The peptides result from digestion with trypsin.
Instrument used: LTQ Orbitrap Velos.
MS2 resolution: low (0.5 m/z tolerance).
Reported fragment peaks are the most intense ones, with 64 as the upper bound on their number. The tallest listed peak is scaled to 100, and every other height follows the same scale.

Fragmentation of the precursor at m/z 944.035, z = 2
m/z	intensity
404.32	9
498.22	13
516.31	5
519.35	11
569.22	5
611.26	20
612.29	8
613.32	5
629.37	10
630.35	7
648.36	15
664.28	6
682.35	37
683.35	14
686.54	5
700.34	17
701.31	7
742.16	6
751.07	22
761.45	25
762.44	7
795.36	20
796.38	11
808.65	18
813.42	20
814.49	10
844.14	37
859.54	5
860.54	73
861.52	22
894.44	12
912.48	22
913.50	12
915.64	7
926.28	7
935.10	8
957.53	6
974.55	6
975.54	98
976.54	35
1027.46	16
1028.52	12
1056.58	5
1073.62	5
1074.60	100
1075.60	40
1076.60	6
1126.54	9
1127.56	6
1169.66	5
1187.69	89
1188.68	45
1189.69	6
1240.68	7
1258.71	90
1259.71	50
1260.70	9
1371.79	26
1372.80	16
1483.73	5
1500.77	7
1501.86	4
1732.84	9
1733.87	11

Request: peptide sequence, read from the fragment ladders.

The uncharged mass of the precursor at m/z 944.035 (2+) is 1886.055 Da.

Reading the y ions from the C-terminus, with water plus a proton (19.018) as the start:
y 404.32: +385.30 = residues not identified by this step
y 519.35: +115.03 = D
y 648.36: +129.01 = E
y 761.45: +113.09 = L/I
y 860.54: +99.09 = V
y 975.54: +115.00 = D
y 1074.60: +99.06 = V
y 1187.69: +113.09 = L/I
y 1258.71: +71.02 = A
y 1371.79: +113.08 = L/I
y 1500.77: +128.98 = E
Last y ion to whole peptide (MH+): 386.29 = residues not identified by this step

Here is the b series, read from the N-terminus and starting from a proton (1.007):
b 516.31: +515.30 = residues not identified by this step
b 629.37: +113.06 = L/I
b 700.34: +70.97 = A
b 813.42: +113.08 = L/I
b 912.48: +99.06 = V
b 1027.46: +114.98 = D
b 1126.54: +99.08 = V
b 1483.73: +357.19 = residues not identified by this step
b 1732.84: +249.11 = residues not identified by this step
End of the b ladder to MH+ - H2O: 136.21 = residues not identified by this step

Combined: (386.29 Da)ELALVDVLED(249.11 Da)(136.21 Da). These steps give only the mass of each gap. Each L may be isoleucine.

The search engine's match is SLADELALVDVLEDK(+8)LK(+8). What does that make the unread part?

386.29: SLAD, 386.180 by calculation
249.11: K(+8)L, 249.193 by calculation
136.21: K(+8), 136.109 by calculation
The peptide's calculated mass is 1886.058 Da.

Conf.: 99%
Peak labels:
404.32 → y3
498.22 → b5-H2O
516.31 → b5
519.35 → y4
611.26 → b6-H2O
629.37 → b6
648.36 → y5
682.35 → b7-H2O
683.35 → b7-H2O iso1
686.54 → y12++
700.34 → b7
701.31 → b7 iso1
751.07 → y13++
761.45 → y6
762.44 → y6 iso1
795.36 → b8-H2O
796.38 → b8-H2O iso1
808.65 → y14++
813.42 → b8
814.49 → b8 iso1
844.14 → y15++
860.54 → y7
861.52 → y7 iso1
894.44 → b9-H2O
912.48 → b9
913.50 → b9 iso1
935.10 → p-H2O++
957.53 → y8-H2O
975.54 → y8
976.54 → y8 iso1
1027.46 → b10
1028.52 → b10 iso1
1056.58 → y9-H2O
1074.60 → y9
1075.60 → y9 iso1
1126.54 → b11
1127.56 → b11 iso1
1169.66 → y10-H2O
1187.69 → y10
1188.68 → y10 iso1
1240.68 → y11-H2O
1258.71 → y11
1259.71 → y11 iso1
1371.79 → y12
1372.80 → y12 iso1
1483.73 → b14
1500.77 → y13
1501.86 → y13 iso1
1732.84 → b16
1733.87 → b16 iso1